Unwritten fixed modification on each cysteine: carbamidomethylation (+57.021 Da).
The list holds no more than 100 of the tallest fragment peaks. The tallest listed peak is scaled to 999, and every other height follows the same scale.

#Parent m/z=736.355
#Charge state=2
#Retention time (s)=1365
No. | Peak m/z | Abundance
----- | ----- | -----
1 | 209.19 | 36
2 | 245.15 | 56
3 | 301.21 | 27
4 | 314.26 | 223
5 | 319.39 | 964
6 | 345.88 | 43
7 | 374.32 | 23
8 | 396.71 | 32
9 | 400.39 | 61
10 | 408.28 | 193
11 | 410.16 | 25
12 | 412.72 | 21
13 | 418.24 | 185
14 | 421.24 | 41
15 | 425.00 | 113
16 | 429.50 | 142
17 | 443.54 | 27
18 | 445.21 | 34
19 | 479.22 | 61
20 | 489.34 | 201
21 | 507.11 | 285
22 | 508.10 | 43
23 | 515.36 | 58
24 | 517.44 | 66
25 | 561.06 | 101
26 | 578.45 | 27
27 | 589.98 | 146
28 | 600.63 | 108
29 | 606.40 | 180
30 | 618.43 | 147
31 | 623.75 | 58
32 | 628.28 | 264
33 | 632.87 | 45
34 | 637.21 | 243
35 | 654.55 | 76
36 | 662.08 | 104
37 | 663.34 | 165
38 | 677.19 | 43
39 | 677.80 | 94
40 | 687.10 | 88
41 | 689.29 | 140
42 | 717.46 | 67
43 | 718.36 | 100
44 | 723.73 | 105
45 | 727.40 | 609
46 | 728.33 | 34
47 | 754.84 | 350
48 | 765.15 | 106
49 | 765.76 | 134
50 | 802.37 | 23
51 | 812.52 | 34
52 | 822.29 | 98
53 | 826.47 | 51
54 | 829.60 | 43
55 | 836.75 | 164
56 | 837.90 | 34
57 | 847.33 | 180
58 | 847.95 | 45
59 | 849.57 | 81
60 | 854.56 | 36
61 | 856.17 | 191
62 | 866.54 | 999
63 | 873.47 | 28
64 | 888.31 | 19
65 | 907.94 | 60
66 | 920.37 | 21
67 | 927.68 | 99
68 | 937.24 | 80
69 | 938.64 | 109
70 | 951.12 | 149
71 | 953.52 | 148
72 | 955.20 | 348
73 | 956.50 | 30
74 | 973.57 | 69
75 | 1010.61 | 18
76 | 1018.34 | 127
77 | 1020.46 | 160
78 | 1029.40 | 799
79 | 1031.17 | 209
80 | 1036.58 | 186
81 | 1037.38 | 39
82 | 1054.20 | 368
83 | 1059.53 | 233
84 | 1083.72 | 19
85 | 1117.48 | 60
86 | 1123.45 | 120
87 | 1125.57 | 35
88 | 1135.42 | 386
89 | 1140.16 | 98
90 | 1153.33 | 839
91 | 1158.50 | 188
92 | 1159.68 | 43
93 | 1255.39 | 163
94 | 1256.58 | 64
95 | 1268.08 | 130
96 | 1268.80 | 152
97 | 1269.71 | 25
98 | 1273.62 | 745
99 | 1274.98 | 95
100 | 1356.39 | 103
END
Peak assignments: y3 +DGK 319.39, y4 +V 418.24, y5 +V 517.44, y6 +T 618.43, y7 +M[+15.9949] 765.15, y8 +T 866.54, y9 +Y 1029.40, y9 2+ 515.36, y10 +E 1158.50, y11 +D 1273.62, y11 2+ 637.21, y12 2+ +V 687.10, b3 +VVD 314.26, b5 +EY 606.40, b7 +TM[+15.9949] 854.56, b8 +T 955.20, b9 +V 1054.20, b10 +V 1153.33, b6-H2O 689.29, b9-H2O 1036.58, b10-H2O 1135.42, a7 826.47, a10 1125.57, precursor-H2O 2+ 727.40, b9-H2O M+1 1037.38, y10 M+1 1159.68
Call: VVDEYTM[+15.9949]TVVDGK
Confidence in the match: confident, 99%
Elemental formula: C63H102N14O24S
Share of listed intensity explained: 54%
Cleavages seen: 10 of 12
From protein: (2Fe-2S) ferredoxin domain-containing protein (hndB, A0A1F2PLV9)
Species: Acetobacterium wieringae
Observed mass: 1470.695 Da
Residues the ladder does not order: D11-K13

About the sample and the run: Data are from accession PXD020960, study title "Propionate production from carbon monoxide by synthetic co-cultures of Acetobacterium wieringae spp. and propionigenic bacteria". The study's record names Acetobacterium wieringae and Anaerotignum neopropionicum DSM 3847. The protease used was trypsin. Peptides were fragmented with CID and the spectra were recorded on LTQ Orbitrap. MS2 resolution: low (0.5 m/z tolerance).